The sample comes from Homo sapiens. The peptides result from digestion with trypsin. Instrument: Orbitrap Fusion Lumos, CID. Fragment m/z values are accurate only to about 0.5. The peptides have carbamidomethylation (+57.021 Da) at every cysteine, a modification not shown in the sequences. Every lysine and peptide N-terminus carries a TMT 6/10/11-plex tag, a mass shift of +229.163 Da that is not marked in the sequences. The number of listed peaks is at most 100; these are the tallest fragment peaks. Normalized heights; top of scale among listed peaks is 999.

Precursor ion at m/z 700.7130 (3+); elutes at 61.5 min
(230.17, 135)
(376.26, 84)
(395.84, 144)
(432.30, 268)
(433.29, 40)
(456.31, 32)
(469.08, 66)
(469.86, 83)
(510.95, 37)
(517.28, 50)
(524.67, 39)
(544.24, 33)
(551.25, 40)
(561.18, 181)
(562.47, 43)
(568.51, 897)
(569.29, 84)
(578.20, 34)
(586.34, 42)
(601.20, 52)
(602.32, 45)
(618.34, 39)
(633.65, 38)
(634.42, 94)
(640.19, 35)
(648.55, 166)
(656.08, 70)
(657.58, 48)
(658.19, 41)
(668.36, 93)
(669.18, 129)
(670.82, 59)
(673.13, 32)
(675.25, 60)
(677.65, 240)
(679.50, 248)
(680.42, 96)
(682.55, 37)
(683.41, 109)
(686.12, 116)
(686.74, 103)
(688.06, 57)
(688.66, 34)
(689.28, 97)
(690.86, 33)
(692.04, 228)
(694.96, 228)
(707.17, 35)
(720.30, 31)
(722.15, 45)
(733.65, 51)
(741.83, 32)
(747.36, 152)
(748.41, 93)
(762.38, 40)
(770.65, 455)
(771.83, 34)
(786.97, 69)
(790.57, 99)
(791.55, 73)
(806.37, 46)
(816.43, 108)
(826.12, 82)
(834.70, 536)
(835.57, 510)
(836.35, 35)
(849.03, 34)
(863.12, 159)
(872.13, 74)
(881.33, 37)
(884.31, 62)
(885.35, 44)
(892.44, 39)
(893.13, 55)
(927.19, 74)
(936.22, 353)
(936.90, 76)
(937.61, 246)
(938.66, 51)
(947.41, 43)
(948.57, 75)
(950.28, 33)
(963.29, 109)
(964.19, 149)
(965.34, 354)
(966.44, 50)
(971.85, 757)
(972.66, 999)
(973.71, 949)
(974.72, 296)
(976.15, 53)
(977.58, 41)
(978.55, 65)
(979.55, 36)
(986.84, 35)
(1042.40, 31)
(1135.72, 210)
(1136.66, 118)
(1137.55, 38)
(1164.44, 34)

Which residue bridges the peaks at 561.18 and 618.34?
A gap of 57.16 fits glycine (G), residue mass 57.02.

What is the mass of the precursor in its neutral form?
The value is 2099.117 Da, the product of (m/z − 1.00728) and 3.

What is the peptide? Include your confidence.
SDEGESMPTFGKK [high]

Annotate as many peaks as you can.
376.26: y1+, 395.84: y3++, 432.30: b2+, 433.29: b2+ M+1, 561.18: b3+, 568.51: y6++, 618.34: b4+, 668.36: y8-H2O++, 677.65: y8++, 694.96: p-H2O+++, 747.36: b5+, 748.41: b5+ M+1, 770.65: y10++, 790.57: y3+, 816.43: b6-H2O+, 826.12: y11-H2O++, 834.70: y11++, 863.12: b12++, 892.44: y12++, 937.61: y4+, 938.66: y4+ M+1, 965.34: b7+, 966.44: b7+ M+1, 1135.72: y6+, 1136.66: y6+ M+1